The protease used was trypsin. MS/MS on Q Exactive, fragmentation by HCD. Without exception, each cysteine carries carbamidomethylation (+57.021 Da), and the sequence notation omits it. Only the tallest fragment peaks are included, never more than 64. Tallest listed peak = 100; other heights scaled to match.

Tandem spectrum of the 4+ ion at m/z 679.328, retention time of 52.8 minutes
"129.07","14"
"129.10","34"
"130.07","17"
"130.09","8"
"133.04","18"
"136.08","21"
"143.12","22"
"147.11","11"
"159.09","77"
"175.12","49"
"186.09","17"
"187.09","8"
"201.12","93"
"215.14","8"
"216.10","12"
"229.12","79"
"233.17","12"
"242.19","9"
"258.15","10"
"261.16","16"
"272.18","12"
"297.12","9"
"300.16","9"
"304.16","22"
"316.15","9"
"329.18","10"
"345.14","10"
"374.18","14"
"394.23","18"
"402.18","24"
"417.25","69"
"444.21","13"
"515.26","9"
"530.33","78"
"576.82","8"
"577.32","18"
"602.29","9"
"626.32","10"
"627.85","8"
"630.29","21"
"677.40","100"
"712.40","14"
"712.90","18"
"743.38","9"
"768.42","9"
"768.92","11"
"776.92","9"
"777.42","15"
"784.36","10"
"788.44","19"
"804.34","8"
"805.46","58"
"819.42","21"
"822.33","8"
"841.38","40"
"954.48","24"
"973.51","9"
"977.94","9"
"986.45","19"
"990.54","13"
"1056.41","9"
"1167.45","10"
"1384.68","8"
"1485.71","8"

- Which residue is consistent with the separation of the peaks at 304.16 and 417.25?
  A gap of 113.09 fits leucine or isoleucine (L/I), residue mass 113.08.

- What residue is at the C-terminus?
  Residue: arginine (R).

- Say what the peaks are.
  175.12: y1; 304.16: y2; 417.25: y3; 530.33: y4; 677.40: y5; 805.46: y6; 990.54: y8; 1384.68: y11; 1485.71: y12; 986.45: y16(2+); 229.12: b2; 316.15: b3; 444.21: b5; 630.29: b6; 743.38: b7; 788.44: y6-NH3; 394.23: y6-H2O(2+); 973.51: y8-NH3; 977.94: y16-NH3(2+); 201.12: a2; 602.29: a6; 129.07: internal-GA; 186.09: internal-GQ; 216.10: internal-SGA; 345.14: internal-ESGA; 402.18: internal-SGAW; 133.04: imm C(cam); 136.08: imm Y; 159.09: imm W

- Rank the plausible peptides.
  1. VESGAWIGYEHTSFCGQQFILER (confident)

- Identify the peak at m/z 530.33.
  The ion y4 gives the peak at m/z 530.33; it corresponds to the last 4 residues (ILER), charge 1+.

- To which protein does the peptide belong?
  Beta-crystallin A3 (CRYBA1, P05813), residues 68 to 90.